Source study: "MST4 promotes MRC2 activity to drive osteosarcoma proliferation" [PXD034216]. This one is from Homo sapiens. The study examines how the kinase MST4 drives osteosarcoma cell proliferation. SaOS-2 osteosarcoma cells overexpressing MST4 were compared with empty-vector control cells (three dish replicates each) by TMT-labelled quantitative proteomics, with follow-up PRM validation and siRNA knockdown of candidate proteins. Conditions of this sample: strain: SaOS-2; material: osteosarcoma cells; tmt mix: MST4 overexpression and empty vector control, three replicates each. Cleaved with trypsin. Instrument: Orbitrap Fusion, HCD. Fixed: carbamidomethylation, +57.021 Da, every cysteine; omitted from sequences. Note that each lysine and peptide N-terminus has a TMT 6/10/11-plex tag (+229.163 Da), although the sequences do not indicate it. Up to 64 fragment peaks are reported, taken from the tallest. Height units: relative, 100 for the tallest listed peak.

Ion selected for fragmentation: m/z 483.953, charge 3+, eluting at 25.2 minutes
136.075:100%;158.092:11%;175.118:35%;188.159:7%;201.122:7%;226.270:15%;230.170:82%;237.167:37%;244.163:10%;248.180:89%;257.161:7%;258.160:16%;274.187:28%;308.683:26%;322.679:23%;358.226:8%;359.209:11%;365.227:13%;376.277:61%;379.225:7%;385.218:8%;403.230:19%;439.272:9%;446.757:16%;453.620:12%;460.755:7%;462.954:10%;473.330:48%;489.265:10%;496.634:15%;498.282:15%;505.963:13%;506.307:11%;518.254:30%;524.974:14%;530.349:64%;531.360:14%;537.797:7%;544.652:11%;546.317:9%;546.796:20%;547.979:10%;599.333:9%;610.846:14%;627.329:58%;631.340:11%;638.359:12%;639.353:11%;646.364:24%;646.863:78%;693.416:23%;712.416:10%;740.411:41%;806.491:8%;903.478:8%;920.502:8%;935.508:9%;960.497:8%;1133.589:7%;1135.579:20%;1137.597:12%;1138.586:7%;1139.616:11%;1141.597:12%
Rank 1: ERELYGPK, 99%
Modifications: only the fixed ones | Calculated monoisotopic mass: 1448.8393 Da | Cleavages seen: 7 of 7 | Protein: Chromobox protein homolog 6 (CBX6, O95503) | Species: Homo sapiens | Order not fixed by the main ion series: none
Peak labels: 136.075 = imm Y, 230.170 = cleaved tag, 237.167 = y2^2+, 257.161 = y3-NH3^2+, 258.160 = b2^2+, 322.679 = b3^2+, 359.209 = b1, 376.277 = y1, 379.225 = b4^2+, 460.755 = b5^2+, 473.330 = y2, 489.265 = b6^2+, 498.282 = b2-NH3, 530.349 = y3, 537.797 = b7^2+, 546.317 = y7^2+, 627.329 = b3-NH3, 693.416 = y4, 740.411 = b4-NH3, 806.491 = y5, 903.478 = b5-NH3, 920.502 = b5, 960.497 = b6-NH3